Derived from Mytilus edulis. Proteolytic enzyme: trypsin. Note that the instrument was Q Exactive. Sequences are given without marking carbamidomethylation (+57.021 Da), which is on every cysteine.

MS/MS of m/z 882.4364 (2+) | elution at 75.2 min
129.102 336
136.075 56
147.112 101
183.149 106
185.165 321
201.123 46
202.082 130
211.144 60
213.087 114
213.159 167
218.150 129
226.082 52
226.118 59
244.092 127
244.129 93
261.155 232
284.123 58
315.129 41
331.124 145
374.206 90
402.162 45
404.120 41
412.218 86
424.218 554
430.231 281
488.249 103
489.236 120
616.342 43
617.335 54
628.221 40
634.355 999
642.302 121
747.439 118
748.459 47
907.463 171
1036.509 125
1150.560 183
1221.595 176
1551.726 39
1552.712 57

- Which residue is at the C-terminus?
  Lysine, i.e. K.

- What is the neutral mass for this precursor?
  The value is 1762.858 Da, the product of (m/z − 1.00728) and 2.

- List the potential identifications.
  1. VLSNEANECLPIYNK - 99%

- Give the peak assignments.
  m/z 147.112: y1+ +K
m/z 261.155: y2+ +N
m/z 424.218: y3+ +Y
m/z 634.355: y5+ +PI
m/z 747.439: y6+ +L
m/z 907.463: y7+ +C
m/z 1036.509: y8+ +E
m/z 1150.560: y9+ +N
m/z 1221.595: y10+ +A
m/z 1551.726: y13+ +SNE
m/z 213.159: b2+ +VL
m/z 129.102: y1-H2O+
m/z 244.129: y2-NH3+
m/z 617.335: y5-NH3+
m/z 185.165: a2+
m/z 183.149: int LP-CO
m/z 201.123: int LS
m/z 202.082: int SN
m/z 211.144: int LP
m/z 226.082: int NE-H2O
m/z 244.092: int NE
m/z 315.129: int NEA
m/z 331.124: int SNE
m/z 374.206: int PIY
m/z 402.162: int SNEA
m/z 404.120: int NEC
m/z 488.249: int PIYN
m/z 136.075: Y immonium

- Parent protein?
  Protein-serine/threonine kinase (MEDL_25261, A0A8S3RWW1), residues 355 to 369; the same sequence is also encoded elsewhere (other genes: 1).

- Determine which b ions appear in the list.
  b2.